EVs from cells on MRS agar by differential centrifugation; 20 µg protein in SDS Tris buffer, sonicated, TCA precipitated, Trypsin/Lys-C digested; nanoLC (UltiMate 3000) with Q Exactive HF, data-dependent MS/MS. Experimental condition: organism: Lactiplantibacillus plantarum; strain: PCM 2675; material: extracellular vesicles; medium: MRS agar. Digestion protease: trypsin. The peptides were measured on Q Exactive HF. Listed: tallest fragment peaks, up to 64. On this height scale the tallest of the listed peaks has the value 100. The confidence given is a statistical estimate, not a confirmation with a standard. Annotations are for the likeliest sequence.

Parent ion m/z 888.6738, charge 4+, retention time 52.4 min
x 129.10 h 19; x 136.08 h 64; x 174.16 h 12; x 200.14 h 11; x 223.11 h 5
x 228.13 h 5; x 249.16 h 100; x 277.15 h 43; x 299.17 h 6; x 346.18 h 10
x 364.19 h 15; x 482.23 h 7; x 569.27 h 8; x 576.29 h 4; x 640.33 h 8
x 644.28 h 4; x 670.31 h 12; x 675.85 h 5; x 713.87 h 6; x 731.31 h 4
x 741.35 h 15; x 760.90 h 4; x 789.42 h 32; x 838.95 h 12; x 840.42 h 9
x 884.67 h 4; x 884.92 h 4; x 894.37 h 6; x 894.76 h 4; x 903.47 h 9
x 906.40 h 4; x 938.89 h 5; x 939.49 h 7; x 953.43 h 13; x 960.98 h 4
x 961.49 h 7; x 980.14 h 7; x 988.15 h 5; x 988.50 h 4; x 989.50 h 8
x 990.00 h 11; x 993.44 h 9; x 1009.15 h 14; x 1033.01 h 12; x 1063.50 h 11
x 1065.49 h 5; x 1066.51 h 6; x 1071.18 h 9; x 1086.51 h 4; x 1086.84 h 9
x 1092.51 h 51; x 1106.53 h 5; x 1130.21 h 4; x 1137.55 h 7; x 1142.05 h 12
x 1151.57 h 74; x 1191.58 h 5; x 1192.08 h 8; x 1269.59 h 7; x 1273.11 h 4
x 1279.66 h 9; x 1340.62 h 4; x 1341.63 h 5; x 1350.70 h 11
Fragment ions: 482.23 y4 | 569.27 y5 +S | 670.31 y6 +T | 741.35 y7 +A | 840.42 y8 +V | 939.49 y9 +V | 1151.57 y11 +PD | 576.29 y11++ | 1279.66 y12 +K | 640.33 y12++ | 1350.70 y13 +A | 675.85 y13++ | 760.90 y15++ +AV | 789.42 y16++ +G | 838.95 y17++ +V | 903.47 y18++ +E | 960.98 y19++ +D | 989.50 y20++ +G | 1033.01 y21++ +S | 1106.53 y22++ +M[Oxidation] | 1142.05 y23++ +A | 1191.58 y24++ +V | 1273.11 y25++ +Y | 1341.63 y26++ +H | 894.76 y26+++ | 980.14 y29+++ +GAQ | 1009.15 y30+++ +S | 1063.50 y31+++ +Y | 1092.51 y32+++ +S | 1130.21 y33+++ +L | 277.15 b2 +YL | 364.19 b3 +S | 1269.59 b11 | 1340.62 b12 +A | 346.18 b3-H2O | 249.16 a2 | 200.14 int(AK) | 228.13 int(VGA) | 299.17 int(GAVA) | 136.08 Imm-Y | 961.49 y19++ M+1 | 990.00 y20++ M+1 | 1192.08 y24++ M+1
Peptide candidates: {"YLSYSGAQHYVAM[Oxidation]SGDEVGAVAKPDVVATSGSYR": "99%"}
Mods: oxidation on M13; Elemental formula: C155H235N41O53S; Calculated mass: 3550.6675 Da; Mass error: -0.4 ppm; Intensity explained: 82%; Precursor neutral mass: 3550.666 Da